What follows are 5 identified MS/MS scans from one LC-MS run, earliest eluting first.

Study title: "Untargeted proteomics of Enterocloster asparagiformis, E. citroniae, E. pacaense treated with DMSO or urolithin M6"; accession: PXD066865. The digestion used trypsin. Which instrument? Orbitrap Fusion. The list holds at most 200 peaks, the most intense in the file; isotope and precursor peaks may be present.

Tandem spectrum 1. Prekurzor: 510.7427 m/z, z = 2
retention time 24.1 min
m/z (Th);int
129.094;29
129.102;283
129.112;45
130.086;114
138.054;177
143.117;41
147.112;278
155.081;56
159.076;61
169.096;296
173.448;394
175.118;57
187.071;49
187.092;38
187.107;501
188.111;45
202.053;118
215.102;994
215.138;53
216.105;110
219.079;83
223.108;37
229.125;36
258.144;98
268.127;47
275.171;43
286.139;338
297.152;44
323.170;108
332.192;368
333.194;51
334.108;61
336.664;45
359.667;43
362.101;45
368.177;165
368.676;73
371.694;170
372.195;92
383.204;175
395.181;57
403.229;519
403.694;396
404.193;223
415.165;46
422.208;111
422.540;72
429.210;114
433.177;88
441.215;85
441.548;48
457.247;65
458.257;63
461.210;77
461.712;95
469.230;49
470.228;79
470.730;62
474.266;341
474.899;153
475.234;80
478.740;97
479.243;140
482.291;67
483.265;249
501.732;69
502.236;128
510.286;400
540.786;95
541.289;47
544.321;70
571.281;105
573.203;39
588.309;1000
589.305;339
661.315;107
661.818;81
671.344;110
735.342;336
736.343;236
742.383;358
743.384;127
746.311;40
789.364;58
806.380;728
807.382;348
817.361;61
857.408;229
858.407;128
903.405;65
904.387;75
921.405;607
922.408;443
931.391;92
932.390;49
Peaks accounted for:
| m/z | ion |
|---|---|
| 147.112 | y1 +K |
| 275.171 | y2 +Q |
| 332.192 | y3 +G |
| 403.229 | y4 +A |
| 474.266 | y5 +A |
| 588.309 | y6 +N |
| 735.342 | y7 +M[+15.9949] |
| 368.177 | y7++ |
| 806.380 | y8 +A |
| 403.694 | y8++ |
| 921.405 | y9 +D |
| 461.210 | y9++ |
| 215.102 | b2 +VD |
| 286.139 | b3 +A |
| 433.177 | b4 +M[+15.9949] |
| 746.311 | b8 |
| 129.102 | y1-H2O |
| 130.086 | y1-NH3 |
| 229.125 | y5-NH3++ |
| 571.281 | y6-NH3 |
| 671.344 | y7-CH4SO |
| 742.383 | y8-CH4SO |
| 371.694 | y8-CH4SO++ |
| 395.181 | y8-NH3++ |
| 857.408 | y9-CH4SO |
| 903.405 | y9-H2O |
| 904.387 | y9-NH3 |
| 429.210 | y9-CH4SO++ |
| 268.127 | b3-H2O |
| 415.165 | b4-H2O |
| 187.107 | a2 |
| 258.144 | a3 |
| 478.740 | precursor-CH4SO++ |
| 501.732 | precursor-H2O++ |
| 159.076 | int DA-CO |
| 187.071 | int DA |
| 219.079 | int AM[+15.9949] |
| 334.108 | int DAM[+15.9949] |
| 188.111 | a2 isotope |
| 216.105 | b2 isotope |
| 333.194 | y3 isotope |
| 368.676 | y7++ isotope |
| 372.195 | y8-CH4SO++ isotope |
| 404.193 | y8++ isotope |
| 736.343 | y7 isotope |
| 743.384 | y8-CH4SO isotope |
| 807.382 | y8 isotope |
| 858.407 | y9-CH4SO isotope |
| 922.408 | y9 isotope |
Putative IDs:
- VDAM[+15.9949]NAAGQK | 0.99

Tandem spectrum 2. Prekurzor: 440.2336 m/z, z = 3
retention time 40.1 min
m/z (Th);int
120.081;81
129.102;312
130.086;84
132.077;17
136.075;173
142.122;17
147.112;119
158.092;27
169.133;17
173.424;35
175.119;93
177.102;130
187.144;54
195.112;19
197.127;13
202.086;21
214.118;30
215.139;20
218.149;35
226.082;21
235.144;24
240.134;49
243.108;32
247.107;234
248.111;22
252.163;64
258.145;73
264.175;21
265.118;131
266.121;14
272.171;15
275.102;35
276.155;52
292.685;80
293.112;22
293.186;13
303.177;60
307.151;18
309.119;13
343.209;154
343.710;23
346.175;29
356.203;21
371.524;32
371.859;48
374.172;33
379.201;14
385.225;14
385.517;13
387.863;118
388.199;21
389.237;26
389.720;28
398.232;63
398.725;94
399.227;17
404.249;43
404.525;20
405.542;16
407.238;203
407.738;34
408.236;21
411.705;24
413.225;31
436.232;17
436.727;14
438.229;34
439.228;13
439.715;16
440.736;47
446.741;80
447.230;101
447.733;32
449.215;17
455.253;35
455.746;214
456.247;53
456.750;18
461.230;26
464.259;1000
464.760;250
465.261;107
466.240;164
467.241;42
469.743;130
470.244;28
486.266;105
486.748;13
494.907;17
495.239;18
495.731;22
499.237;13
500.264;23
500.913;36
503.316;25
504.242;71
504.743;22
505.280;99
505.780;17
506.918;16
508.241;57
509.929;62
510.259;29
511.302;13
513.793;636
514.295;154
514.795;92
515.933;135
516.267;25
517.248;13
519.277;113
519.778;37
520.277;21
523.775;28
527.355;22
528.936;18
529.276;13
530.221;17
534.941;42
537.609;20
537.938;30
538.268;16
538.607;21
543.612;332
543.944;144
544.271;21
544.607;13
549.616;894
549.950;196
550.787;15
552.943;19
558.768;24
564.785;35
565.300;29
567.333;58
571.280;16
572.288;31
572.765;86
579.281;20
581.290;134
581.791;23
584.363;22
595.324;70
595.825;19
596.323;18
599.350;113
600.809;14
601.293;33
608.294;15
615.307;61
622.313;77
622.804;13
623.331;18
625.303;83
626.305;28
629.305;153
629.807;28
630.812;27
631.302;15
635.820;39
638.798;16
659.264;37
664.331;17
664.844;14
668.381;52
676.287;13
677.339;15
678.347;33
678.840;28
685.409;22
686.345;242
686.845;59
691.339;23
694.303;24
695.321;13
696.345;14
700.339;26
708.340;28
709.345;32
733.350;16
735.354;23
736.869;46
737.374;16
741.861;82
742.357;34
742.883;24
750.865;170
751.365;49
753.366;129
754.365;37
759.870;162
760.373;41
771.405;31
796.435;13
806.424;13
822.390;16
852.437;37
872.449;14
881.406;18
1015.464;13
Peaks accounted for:
| m/z | ion |
|---|---|
| 175.119 | y1 +R |
| 264.175 | y4++ +PVR |
| 584.363 | y5 +G |
| 292.685 | y5++ |
| 685.409 | y6 +T |
| 343.209 | y6++ |
| 407.238 | y7++ +Q |
| 464.259 | y8++ +N |
| 513.793 | y9++ +V |
| 595.324 | y10++ +Y |
| 293.112 | b2 +EY |
| 158.092 | y1-NH3 |
| 567.333 | y5-NH3 |
| 668.381 | y6-NH3 |
| 796.435 | y7-NH3 |
| 398.232 | y7-H2O++ |
| 398.725 | y7-NH3++ |
| 455.253 | y8-H2O++ |
| 455.746 | y8-NH3++ |
| 505.280 | y9-NH3++ |
| 275.102 | b2-H2O |
| 374.172 | b3-H2O |
| 265.118 | a2 |
| 136.075 | Imm-Y |
| 266.121 | a2 isotope |
| 293.186 | y5++ isotope |
| 343.710 | y6++ isotope |
| 399.227 | y7-NH3++ isotope |
| 407.738 | y7++ isotope |
| 408.236 | y7++ 2nd isotope |
| 456.247 | y8-NH3++ isotope |
| 456.750 | y8-NH3++ 2nd isotope |
| 464.760 | y8++ isotope |
| 465.261 | y8++ 2nd isotope |
| 505.780 | y9-NH3++ isotope |
| 514.295 | y9++ isotope |
| 514.795 | y9++ 2nd isotope |
| 595.825 | y10++ isotope |
| 596.323 | y10++ 2nd isotope |
Putative IDs:
- EYVNQTGPVRR | 0.99

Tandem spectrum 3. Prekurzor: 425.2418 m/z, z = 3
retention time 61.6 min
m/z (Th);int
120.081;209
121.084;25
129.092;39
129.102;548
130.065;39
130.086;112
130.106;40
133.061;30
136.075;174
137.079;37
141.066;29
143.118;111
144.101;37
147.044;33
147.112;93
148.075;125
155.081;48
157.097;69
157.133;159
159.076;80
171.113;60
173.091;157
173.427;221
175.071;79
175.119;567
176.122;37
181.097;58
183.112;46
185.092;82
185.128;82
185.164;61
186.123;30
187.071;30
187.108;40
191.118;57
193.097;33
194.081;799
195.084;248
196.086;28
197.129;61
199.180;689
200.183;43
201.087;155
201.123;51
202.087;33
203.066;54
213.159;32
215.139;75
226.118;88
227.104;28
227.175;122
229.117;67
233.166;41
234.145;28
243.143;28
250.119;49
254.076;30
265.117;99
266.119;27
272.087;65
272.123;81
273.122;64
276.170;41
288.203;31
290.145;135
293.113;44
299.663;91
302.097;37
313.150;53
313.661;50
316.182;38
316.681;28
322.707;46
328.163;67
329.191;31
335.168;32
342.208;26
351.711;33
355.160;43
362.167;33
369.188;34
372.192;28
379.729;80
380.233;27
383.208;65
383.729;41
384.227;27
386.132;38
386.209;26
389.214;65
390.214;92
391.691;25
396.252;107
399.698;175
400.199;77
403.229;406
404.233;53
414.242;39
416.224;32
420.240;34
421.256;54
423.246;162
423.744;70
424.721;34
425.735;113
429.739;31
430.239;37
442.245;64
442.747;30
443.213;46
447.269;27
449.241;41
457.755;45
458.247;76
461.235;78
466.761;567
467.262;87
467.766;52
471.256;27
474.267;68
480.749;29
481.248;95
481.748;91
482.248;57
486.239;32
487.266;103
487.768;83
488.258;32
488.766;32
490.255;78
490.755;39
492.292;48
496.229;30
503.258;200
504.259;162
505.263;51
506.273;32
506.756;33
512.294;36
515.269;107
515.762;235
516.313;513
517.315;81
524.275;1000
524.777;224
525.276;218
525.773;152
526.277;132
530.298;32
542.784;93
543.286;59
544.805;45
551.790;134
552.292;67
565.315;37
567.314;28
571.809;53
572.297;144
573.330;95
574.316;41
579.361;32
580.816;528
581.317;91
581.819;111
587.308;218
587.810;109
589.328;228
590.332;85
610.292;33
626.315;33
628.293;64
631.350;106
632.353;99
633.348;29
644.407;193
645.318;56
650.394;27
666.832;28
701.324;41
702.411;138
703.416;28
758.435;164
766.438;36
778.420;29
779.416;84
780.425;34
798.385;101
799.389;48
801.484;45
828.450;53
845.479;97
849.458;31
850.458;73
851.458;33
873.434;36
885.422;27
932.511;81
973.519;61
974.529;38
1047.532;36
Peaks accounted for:
| m/z | ion |
|---|---|
| 175.119 | y1 +R |
| 290.145 | y2 +D |
| 403.229 | y3 +I |
| 516.313 | y4 +I |
| 644.407 | y5 +K |
| 322.707 | y5++ |
| 379.729 | y6++ +N |
| 845.479 | y7 +S |
| 423.246 | y7++ |
| 932.511 | y8 +S |
| 466.761 | y8++ |
| 1047.532 | y9 +D |
| 524.275 | y9++ |
| 580.816 | y10++ +L |
| 227.175 | b2 +LL |
| 273.122 | y2-NH3 |
| 828.450 | y7-NH3 |
| 414.242 | y7-H2O++ |
| 457.755 | y8-H2O++ |
| 458.247 | y8-NH3++ |
| 515.269 | y9-H2O++ |
| 515.762 | y9-NH3++ |
| 571.809 | y10-H2O++ |
| 572.297 | y10-NH3++ |
| 199.180 | a2 |
| 175.071 | int SS |
| 201.123 | int LD-CO |
| 203.066 | int DS |
| 229.117 | int LD |
| 243.143 | int NK |
| 176.122 | y1 isotope |
| 200.183 | a2 isotope |
| 380.233 | y6++ isotope |
| 404.233 | y3 isotope |
| 423.744 | y7++ isotope |
| 467.262 | y8++ isotope |
| 467.766 | y8++ 2nd isotope |
| 517.315 | y4 isotope |
| 524.777 | y9++ isotope |
| 525.276 | y9++ 2nd isotope |
| 525.773 | y9++ 3rd isotope |
| 581.317 | y10++ isotope |
| 581.819 | y10++ 2nd isotope |
Putative IDs:
- LLDSSNKIIDR | 0.99

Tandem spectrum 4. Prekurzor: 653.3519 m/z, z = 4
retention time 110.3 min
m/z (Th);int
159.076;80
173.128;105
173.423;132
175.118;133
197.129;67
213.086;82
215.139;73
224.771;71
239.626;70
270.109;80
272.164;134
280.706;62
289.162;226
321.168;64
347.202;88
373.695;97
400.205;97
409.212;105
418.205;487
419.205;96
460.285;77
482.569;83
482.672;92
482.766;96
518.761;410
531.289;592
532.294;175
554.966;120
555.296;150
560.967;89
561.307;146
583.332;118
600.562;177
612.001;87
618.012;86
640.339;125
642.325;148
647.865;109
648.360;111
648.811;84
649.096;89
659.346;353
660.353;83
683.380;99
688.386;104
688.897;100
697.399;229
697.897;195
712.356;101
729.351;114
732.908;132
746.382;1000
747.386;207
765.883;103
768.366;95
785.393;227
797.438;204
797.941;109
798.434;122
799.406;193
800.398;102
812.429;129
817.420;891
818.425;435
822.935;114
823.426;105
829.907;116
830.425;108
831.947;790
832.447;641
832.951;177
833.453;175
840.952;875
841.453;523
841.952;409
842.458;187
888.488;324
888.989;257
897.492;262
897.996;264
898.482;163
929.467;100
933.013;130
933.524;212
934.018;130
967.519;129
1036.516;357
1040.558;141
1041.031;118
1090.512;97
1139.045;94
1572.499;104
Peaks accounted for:
| m/z | ion |
|---|---|
| 175.118 | y1 +R |
| 289.162 | y2 +N |
| 418.205 | y3 +E |
| 531.289 | y4 +L |
| 659.346 | y5 +Q |
| 746.382 | y6 +S |
| 373.695 | y6++ |
| 817.420 | y7 +A |
| 409.212 | y7++ |
| 647.865 | b11++ |
| 697.399 | b12++ +V |
| 732.908 | b13++ +A |
| 797.438 | b14++ +E |
| 840.952 | b15++ +S |
| 560.967 | b15+++ |
| 897.492 | b16++ +I |
| 933.013 | b17++ +A |
| 1040.558 | b19++ +SQ |
| 642.325 | y5-NH3 |
| 321.168 | y5-H2O++ |
| 729.351 | y6-NH3 |
| 799.406 | y7-H2O |
| 800.398 | y7-NH3 |
| 400.205 | y7-H2O++ |
| 482.766 | b8-H2O++ |
| 688.386 | b12-H2O++ |
| 831.947 | b15-H2O++ |
| 888.488 | b16-H2O++ |
| 967.519 | b18-H2O++ |
| 215.139 | a2 |
| 649.096 | precursor-NH3++++ |
| 159.076 | int AS |
| 213.086 | int PD |
| 419.205 | y3 isotope |
| 532.294 | y4 isotope |
| 561.307 | b15+++ isotope |
| 660.353 | y5 isotope |
| 697.897 | b12++ isotope |
| 747.386 | y6 isotope |
| 797.941 | b14++ isotope |
| 818.425 | y7 isotope |
| 832.447 | b15-H2O++ isotope |
| 832.951 | b15-H2O++ 2nd isotope |
| 833.453 | b15-H2O++ 3rd isotope |
| 841.453 | b15++ isotope |
| 841.952 | b15++ 2nd isotope |
| 842.458 | b15++ 3rd isotope |
| 888.989 | b16-H2O++ isotope |
| 897.996 | b16++ isotope |
Putative IDs:
- EIKRPDKDAQLVAESIASQLENR | 0.99

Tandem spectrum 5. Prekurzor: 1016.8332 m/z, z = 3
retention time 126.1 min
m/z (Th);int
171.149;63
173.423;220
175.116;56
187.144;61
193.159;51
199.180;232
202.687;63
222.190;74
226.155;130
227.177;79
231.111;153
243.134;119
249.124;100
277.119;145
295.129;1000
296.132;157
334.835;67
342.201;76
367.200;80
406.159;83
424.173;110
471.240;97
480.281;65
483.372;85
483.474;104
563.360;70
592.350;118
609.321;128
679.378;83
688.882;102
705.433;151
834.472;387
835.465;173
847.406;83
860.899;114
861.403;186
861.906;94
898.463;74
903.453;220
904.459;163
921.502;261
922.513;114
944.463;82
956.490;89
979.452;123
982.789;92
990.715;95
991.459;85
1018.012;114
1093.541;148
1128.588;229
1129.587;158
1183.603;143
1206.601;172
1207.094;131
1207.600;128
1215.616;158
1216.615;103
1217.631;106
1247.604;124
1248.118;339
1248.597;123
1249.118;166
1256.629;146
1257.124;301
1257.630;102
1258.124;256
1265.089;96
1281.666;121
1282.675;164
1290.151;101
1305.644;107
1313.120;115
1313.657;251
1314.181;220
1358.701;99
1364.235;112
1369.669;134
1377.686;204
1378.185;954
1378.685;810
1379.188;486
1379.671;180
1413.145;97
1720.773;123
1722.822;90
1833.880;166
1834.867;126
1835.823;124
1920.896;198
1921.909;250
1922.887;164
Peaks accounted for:
| m/z | ion |
|---|---|
| 295.129 | y2 +FE |
| 424.173 | y3 +E |
| 903.453 | y8 |
| 1128.588 | y10 +PK |
| 1215.616 | y11 +S |
| 227.177 | b2 +IL |
| 342.201 | b3 +D |
| 471.240 | b4 +E |
| 1281.666 | b11 |
| 1720.773 | b14 +C[+58.0055]YD |
| 860.899 | b14++ |
| 1833.880 | b15 +L |
| 1920.896 | b16 +S |
| 1256.629 | b22++ |
| 1377.686 | b24++ +IE |
| 277.119 | y2-H2O |
| 406.159 | y3-H2O |
| 1247.604 | b22-H2O++ |
| 1248.118 | b22-NH3++ |
| 199.180 | a2 |
| 367.200 | int PPAT |
| 480.281 | int PPATI |
| 609.321 | int PPATIE |
| 296.132 | y2 isotope |
| 861.403 | b14++ isotope |
| 861.906 | b14++ 2nd isotope |
| 904.459 | y8 isotope |
| 1129.587 | y10 isotope |
| 1216.615 | y11 isotope |
| 1257.124 | b22++ isotope |
| 1257.630 | b22++ 2nd isotope |
| 1258.124 | b22++ 3rd isotope |
| 1282.675 | b11 isotope |
| 1921.909 | b16 isotope |
Putative IDs:
- ILDEVENVNRVC[+58.0055]YDLSPKPPATIEFE | 0.90